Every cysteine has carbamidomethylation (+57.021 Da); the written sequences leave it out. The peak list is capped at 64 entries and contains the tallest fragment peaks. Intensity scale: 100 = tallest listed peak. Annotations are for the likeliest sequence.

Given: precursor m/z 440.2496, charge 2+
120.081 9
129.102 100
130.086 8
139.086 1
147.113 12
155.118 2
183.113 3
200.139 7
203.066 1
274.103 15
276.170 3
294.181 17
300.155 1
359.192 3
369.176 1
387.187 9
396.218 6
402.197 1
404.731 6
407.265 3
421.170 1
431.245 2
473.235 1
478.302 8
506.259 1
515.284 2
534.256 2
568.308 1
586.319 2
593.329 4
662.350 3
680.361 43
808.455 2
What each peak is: 147.113 -> y1+ +K, 294.181 -> y2+ +F, 407.265 -> y3+ +L, 478.302 -> y4+ +A, 593.329 -> y5+ +D, 680.361 -> y6+ +S, 808.455 -> y7+ +K, 404.731 -> y7++, 200.139 -> b2+ +AK, 402.197 -> b4+ +SD, 473.235 -> b5+ +A, 586.319 -> b6+ +L, 129.102 -> y1-H2O+, 130.086 -> y1-NH3+, 276.170 -> y2-H2O+, 662.350 -> y6-H2O+, 396.218 -> y7-NH3++, 183.113 -> b2-NH3+, 568.308 -> b6-H2O+, 431.245 -> prec-H2O++, 203.066 -> internal SD, 274.103 -> internal SDA, 300.155 -> internal DAL, 387.187 -> internal SDAL, 120.081 -> imm. F
Sequence: AKSDALFK
ID confidence: 99%
Alternative assignments: none
Mods: none
Elemental formula: C40H66N10O12
Calculated monoisotopic mass: 878.4862 Da
Precursor mass error: -1.7 ppm
Explained intensity: 95%
Cleavages seen: 7 of 7
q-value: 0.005
Protein: Bet v I/Major latex protein domain-containing protein (LOC100527731, C6T588)
Species: Glycine max
Residues whose order the peaks leave open: none

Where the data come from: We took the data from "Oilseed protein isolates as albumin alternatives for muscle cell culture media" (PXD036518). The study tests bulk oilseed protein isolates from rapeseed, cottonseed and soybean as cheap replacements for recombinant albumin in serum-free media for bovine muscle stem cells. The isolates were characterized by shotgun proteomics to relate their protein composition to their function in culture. Conditions of this sample: organism: Glycine max; material: soybean protein isolate; extract: alkaline extraction, acid precipitation, soluble at pH 7.2, ultrafiltration 3 kDa. Peptides were produced with trypsin as the protease. Fragmentation: HCD; instrument: Orbitrap Exploris 480.